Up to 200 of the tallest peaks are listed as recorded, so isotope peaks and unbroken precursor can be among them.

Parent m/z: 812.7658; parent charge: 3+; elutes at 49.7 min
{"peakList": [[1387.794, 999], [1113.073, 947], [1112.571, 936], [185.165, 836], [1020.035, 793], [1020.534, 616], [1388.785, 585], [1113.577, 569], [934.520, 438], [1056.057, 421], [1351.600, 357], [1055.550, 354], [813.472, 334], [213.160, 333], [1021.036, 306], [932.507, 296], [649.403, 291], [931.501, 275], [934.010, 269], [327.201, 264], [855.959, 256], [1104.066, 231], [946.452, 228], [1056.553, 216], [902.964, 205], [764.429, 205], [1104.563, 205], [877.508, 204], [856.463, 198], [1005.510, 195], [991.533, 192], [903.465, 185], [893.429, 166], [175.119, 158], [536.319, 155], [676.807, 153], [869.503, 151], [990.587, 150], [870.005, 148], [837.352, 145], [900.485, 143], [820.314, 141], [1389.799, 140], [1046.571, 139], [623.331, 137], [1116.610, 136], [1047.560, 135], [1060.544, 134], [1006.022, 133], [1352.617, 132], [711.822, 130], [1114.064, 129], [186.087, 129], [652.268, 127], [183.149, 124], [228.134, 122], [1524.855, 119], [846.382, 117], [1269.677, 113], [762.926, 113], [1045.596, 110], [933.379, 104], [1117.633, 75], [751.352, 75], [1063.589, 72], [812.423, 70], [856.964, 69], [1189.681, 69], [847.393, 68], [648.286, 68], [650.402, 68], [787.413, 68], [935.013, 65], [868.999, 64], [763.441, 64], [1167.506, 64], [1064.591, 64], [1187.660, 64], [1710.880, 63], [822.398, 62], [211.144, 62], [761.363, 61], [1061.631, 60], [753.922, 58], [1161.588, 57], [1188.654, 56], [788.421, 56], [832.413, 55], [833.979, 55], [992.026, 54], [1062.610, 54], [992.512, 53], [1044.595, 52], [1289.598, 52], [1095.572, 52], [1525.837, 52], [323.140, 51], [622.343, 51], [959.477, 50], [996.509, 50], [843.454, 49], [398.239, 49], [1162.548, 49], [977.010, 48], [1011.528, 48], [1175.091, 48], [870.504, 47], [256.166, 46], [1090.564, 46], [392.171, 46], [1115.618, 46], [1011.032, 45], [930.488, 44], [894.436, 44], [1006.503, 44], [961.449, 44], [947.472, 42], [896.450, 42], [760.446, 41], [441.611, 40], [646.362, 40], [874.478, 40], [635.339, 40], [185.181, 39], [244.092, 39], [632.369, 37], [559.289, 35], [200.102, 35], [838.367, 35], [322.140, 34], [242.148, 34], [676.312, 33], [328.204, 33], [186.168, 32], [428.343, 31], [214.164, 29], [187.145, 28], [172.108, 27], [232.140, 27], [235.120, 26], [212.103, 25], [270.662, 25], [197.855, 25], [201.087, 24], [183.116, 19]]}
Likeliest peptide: VINAGDGVGEHPTQALLDIFTIR [confident]
Chemical formula: C108H174N30O34
Error: -2.2 ppm
Backbone bonds with an ion: 16 of 22
Protein match: Multifunctional protein CAD (CAD, P27708)
Fragment annotation: 175.119 (y1), 536.319 (y4), 649.403 (y5), 764.429 (y6), 877.508 (y7), 990.587 (y8), 1061.631 (y9), 1189.681 (y10), 1387.794 (y12), 1524.855 (y13), 762.926 (y13^2), 855.959 (y15^2), 934.010 (y17^2), 991.533 (y18^2), 1020.035 (y19^2), 1055.550 (y20^2), 1112.571 (y21^2), 213.160 (b2), 327.201 (b3), 398.239 (b4), 632.369 (y5-17), 1044.595 (y9-17), 753.922 (y13-18^2), 1011.032 (y19-18^2), 1104.066 (y21-17^2), 185.165 (a2), 172.108 (int(QA-28)), 186.087 (int(NA)), 200.102 (int(QA)), 228.134 (int(IN)), 235.120 (int(HP)), 244.092 (int(AGD)), 186.168 (a2 13C), 214.164 (b2 13C), 328.204 (b3 13C), 650.402 (y5 13C), 856.463 (y15^2 13C), 856.964 (y15^2 13C2), 992.026 (y18^2 13C), 1011.528 (y19-18^2 13C), 1020.534 (y19^2 13C), 1021.036 (y19^2 13C2), 1056.057 (y20^2 13C), 1056.553 (y20^2 13C2), 1104.563 (y21-17^2 13C), 1113.073 (y21^2 13C), 1113.577 (y21^2 13C2), 1388.785 (y12 13C), 1389.799 (y12 13C2)

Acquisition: Material from Homo sapiens was analysed. The sample: run type: fraction series; strain: MHCC97H; material: cells; health: hepatocellular carcinoma; method: Q Exactive, data-dependent LC-MS/MS; fraction: fraction 17. Fragmentation by HCD.